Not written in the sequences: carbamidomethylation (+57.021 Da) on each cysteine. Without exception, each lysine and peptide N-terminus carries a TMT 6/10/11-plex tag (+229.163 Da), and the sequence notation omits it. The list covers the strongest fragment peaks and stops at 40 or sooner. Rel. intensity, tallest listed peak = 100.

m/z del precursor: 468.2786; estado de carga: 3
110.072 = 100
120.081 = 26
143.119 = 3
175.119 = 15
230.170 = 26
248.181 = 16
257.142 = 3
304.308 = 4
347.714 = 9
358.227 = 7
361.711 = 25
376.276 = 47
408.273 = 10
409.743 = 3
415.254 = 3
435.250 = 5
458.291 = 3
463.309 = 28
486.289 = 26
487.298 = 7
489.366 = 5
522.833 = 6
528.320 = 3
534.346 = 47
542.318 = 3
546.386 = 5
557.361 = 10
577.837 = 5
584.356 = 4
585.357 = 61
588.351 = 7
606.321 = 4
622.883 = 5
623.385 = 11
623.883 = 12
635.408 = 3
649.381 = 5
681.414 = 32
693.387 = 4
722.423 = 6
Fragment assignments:
y1 +K	376.276
y2 +S	463.309
y3 +A	534.346
y4 +F	681.414
y5^2 +H	409.743
b1 +Q	358.227
b2 +G	415.254
b3 +A	486.289
b4 +V	585.357
b5 +H	722.423
b5^2	361.711
b6^2 +F	435.250
a3	458.291
a4	557.361
imm. H	110.072
imm. F	120.081
tag ion	230.170
Plausible peptides:
* QGAVHFASK | 0.99
PTMs: only the fixed ones; Theoretical neutral mass: 1401.8134 Da; Explained intensity: 75%; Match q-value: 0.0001; Measured neutral mass: 1401.814 Da

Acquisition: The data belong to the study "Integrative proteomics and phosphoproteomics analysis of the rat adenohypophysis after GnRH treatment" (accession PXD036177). The sample was obtained from Rattus norvegicus. The sample: material: adenohypophysis; multiplexed conditions: negative control and GnRH (gonadorelin) treated. Digestion was done with trypsin. Instrument = Q Exactive HF; fragmentation = HCD.